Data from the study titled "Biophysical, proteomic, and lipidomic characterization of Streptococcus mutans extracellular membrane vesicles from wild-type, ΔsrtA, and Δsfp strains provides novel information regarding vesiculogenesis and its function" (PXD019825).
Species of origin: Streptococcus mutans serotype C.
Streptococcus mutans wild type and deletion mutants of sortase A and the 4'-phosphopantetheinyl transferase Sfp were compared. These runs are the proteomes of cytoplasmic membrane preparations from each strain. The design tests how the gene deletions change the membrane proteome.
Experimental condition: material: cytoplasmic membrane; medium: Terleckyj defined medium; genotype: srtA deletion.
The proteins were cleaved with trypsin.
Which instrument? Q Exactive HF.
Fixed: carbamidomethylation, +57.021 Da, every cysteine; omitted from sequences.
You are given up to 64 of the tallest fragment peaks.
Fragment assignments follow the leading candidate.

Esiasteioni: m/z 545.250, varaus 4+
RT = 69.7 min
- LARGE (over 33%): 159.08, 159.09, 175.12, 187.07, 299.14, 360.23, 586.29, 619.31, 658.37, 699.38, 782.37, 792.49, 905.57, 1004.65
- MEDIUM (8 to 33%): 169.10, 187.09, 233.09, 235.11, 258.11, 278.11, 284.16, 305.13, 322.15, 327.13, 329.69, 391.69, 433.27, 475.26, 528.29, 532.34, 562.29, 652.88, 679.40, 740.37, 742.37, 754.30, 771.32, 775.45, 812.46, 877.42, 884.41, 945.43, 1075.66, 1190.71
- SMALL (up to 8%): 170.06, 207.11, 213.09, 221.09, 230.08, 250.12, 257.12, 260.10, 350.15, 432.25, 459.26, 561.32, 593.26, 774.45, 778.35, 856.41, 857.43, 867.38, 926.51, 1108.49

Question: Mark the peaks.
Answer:
175.12 y1 +R
360.23 y3 +GK
475.26 y4 +D
159.09 y4 3+
562.29 y5 +S
619.31 y6 +G
207.11 y6 3+
782.37 y7 +Y
391.69 y7 2+
945.43 y8 +Y
1108.49 y9 +Y
771.32 b6
884.41 b7 +I
754.30 b6-NH3
867.38 b7-NH3
856.41 a7

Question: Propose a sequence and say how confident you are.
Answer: KYDYSNIWYYYGSDGKR
Probability: 0.90
Not ruled out: none in contention

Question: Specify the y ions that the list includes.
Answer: y1, y3, y4, y5, y6, y7, y8 and y9.

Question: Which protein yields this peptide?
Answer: Glucan-binding protein A (gbpA, A0A060N4E7), residues 498 to 514 (not unique: other genes encoding it, 2).